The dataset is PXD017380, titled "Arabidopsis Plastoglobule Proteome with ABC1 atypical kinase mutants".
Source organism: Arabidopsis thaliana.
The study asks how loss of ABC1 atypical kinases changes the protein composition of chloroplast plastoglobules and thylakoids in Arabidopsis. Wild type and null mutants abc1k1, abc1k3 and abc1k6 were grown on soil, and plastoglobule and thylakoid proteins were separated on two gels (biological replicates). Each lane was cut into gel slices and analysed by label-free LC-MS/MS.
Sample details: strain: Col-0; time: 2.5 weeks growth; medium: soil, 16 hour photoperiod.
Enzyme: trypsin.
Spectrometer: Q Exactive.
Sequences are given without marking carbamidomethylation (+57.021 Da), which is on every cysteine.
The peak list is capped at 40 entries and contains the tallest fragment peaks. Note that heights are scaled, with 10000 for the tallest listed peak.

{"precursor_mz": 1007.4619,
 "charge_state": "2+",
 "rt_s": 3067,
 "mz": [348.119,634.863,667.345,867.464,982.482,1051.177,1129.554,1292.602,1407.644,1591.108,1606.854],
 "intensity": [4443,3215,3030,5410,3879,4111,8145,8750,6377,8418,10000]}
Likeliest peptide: DSYLQDYFDSLSEYLR, 0.90
Mods: none | Molecular formula: C91H128N20O32 | Monoisotopic mass: 2012.9004 Da | Precursor mass error: +4.4 ppm | Matched intensity: 61% | Backbone bonds with an ion: 6 of 15 | Observed mass: 2012.909 Da
Assignments:
m/z 667.345: y5
m/z 867.464: y7
m/z 982.482: y8
m/z 1129.554: y9
m/z 1292.602: y10
m/z 1407.644: y11
m/z 348.119: b3-H2O